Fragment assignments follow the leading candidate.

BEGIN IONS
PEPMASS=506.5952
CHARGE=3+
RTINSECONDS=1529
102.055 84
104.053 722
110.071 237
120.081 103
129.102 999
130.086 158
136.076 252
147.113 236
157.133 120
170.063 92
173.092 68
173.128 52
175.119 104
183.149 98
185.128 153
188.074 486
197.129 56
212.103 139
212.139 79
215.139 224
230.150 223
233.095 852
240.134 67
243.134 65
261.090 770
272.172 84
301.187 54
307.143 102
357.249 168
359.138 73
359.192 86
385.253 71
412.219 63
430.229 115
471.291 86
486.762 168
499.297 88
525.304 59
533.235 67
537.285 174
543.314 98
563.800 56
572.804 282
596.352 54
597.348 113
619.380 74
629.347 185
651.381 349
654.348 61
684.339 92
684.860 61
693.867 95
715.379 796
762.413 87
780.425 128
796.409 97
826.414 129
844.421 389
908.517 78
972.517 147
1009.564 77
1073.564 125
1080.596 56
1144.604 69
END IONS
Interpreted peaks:
y1 +K: 147.113
y3 +PI: 357.249
y4 +N: 471.291
y6 +PM[Oxidation]: 715.379
y7 +E: 844.421
y8 +K: 972.517
y8^2+: 486.762
y9 +T: 1073.564
y9^2+: 537.285
y10 +A: 1144.604
y10^2+: 572.804
y11^2+ +I: 629.347
y12^2+ +E: 693.867
b2 +ME: 261.090
y1-18: 129.102
y1-17: 130.086
y6-64: 651.381
y7-64: 780.425
y7-18: 826.414
y8-64: 908.517
y9-64: 1009.564
y10-64: 1080.596
y10-18^2+: 563.800
y11-64^2+: 597.348
y12-18^2+: 684.860
a2: 233.095
internal IA-28: 157.133
internal AT: 173.092
internal IA: 185.128
internal NP: 212.103
internal TK-18: 212.139
internal EI-28: 215.139
internal TK: 230.150
internal EI: 243.134
internal ATK: 301.187
internal PM[Oxidation]N: 359.138
internal TKE: 359.192
internal ATKE: 430.229
immonium E: 102.055
immonium M: 104.053
Top hit: MEIATKEPM[Oxidation]NPIK
Estimated probability: 99%
Precursor mass error: +0.5 ppm | Share of listed intensity explained: 77% | Backbone bonds with an ion: 10 of 12 | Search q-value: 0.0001 | Taxon: Homo sapiens | Measured neutral mass: 1516.764 Da

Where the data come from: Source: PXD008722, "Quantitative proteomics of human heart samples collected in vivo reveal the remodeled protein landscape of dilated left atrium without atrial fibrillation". This sample is of Homo sapiens origin. Experimental condition: material: right atrium biopsy; clinical group: mitral valve regurgitation; fraction: 10. The protein sample was treated with trypsin for digestion. Data were collected with HCD fragmentation on Q Exactive.